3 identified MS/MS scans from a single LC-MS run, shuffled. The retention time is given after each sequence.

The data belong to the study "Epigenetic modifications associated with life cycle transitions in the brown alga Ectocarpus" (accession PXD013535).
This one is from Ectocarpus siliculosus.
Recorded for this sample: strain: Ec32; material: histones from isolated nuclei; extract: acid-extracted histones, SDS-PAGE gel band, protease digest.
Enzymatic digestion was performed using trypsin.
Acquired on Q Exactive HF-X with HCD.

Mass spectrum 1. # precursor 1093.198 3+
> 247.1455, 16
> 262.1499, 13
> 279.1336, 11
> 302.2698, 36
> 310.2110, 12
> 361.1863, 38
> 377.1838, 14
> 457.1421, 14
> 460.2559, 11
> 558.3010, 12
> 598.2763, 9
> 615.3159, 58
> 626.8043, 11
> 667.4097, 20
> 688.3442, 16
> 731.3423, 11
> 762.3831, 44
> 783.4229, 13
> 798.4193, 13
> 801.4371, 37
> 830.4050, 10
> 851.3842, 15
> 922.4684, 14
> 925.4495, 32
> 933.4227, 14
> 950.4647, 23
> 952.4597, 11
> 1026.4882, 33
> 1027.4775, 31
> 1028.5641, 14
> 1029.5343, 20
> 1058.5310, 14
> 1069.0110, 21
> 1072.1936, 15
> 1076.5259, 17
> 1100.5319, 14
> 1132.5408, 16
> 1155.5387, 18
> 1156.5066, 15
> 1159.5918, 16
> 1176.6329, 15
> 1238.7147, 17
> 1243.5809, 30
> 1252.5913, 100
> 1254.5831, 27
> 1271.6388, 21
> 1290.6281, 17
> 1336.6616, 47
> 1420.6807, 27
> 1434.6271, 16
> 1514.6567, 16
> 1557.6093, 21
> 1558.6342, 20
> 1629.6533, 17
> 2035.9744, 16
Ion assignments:
| m/z | ion |
|---|---|
| 558.3010 | y5+ |
| 615.3159 | y6+ |
| 762.3831 | y7+ |
| 925.4495 | y8+ |
| 1026.4882 | y9+ |
| 1155.5387 | y10+ |
| 1252.5913 | y11+ |
| 626.8043 | y11++ |
| 1514.6567 | y13+ |
| 1100.5319 | y20++ |
| 1271.6388 | y23++ |
| 247.1455 | b2+ |
| 361.1863 | b3+ |
| 460.2559 | b4+ |
| 851.3842 | b7+ |
| 950.4647 | b8+ |
| 1336.6616 | y24-NH3++ |
| 933.4227 | b8-NH3+ |
| 922.4684 | a8+ |
Plausible peptides:
* FVNVEFDVKPGATLVFDM(ox)PETYFGPNTAR - 0.99
RT: 88.5 min

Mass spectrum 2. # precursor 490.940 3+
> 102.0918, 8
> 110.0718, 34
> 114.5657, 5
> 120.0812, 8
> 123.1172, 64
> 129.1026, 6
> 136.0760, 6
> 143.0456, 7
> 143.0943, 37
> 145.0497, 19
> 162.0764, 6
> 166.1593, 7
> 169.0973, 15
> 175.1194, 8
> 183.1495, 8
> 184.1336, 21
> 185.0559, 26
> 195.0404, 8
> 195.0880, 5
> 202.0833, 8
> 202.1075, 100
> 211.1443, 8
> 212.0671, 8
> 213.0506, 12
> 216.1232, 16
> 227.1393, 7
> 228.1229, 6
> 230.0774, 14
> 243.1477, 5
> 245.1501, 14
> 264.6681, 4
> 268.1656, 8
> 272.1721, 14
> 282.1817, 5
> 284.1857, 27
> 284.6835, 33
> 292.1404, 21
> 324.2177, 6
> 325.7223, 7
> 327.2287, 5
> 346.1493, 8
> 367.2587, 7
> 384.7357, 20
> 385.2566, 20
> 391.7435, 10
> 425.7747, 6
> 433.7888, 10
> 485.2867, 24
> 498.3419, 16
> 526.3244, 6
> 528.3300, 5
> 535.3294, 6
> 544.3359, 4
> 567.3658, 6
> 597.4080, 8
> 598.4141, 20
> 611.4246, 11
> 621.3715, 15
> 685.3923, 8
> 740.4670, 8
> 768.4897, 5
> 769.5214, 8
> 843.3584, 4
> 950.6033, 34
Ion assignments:
| m/z | ion |
|---|---|
| 175.1194 | y1+ |
| 272.1721 | y2+ |
| 385.2566 | y3+ |
| 498.3419 | y4+ |
| 611.4246 | y5+ |
| 740.4670 | y6+ |
| 950.6033 | y8+ |
| 544.3359 | y9++ |
| 621.3715 | y11++ |
| 230.0774 | b2+ |
| 535.3294 | y9-H2O++ |
| 212.0671 | b2-H2O+ |
| 213.0506 | b2-NH3+ |
| 843.3584 | b8-NH3+ |
| 202.0833 | a2+ |
| 292.1404 | int. PGH |
| 110.0718 | H immonium |
Plausible peptides:
* DNPGHPLELILPR - 0.99
RT: 66.6 min

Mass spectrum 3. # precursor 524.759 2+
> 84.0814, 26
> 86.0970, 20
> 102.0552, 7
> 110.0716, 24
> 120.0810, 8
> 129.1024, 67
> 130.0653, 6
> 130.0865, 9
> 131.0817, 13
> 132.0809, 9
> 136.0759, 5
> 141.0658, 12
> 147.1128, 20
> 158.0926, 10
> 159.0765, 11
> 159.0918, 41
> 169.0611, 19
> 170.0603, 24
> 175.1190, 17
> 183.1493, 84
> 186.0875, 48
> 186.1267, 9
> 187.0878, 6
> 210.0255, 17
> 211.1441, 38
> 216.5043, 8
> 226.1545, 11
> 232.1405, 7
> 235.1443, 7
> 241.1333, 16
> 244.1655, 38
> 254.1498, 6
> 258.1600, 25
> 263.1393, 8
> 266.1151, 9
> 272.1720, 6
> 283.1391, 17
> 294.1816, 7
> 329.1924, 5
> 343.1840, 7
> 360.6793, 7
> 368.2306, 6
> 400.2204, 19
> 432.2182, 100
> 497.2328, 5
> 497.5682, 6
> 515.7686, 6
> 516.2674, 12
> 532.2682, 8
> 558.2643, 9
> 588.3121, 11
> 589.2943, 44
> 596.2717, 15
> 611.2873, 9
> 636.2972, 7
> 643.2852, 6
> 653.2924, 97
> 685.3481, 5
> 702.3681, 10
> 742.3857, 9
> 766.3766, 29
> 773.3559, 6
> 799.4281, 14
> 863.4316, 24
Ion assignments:
| m/z | ion |
|---|---|
| 147.1128 | y1+ |
| 596.2717 | y6+ |
| 653.2924 | y7+ |
| 766.3766 | y8+ |
| 863.4316 | y9+ |
| 432.2182 | y9++ |
| 186.0875 | b2+ |
| 283.1391 | b3+ |
| 129.1024 | y1-H2O+ |
| 130.0865 | y1-NH3+ |
| 589.2943 | y7-CH4SO+ |
| 799.4281 | y9-CH4SO+ |
| 400.2204 | y9-CH4SO++ |
| 169.0611 | b2-NH3+ |
| 266.1151 | b3-NH3+ |
| 158.0926 | a2+ |
| 84.0814 | K-NH3 immonium |
| 86.0970 | L/I immonium |
Plausible peptides:
* ANPLGGSSM(ox)AK - 0.99
RT: 23.2 min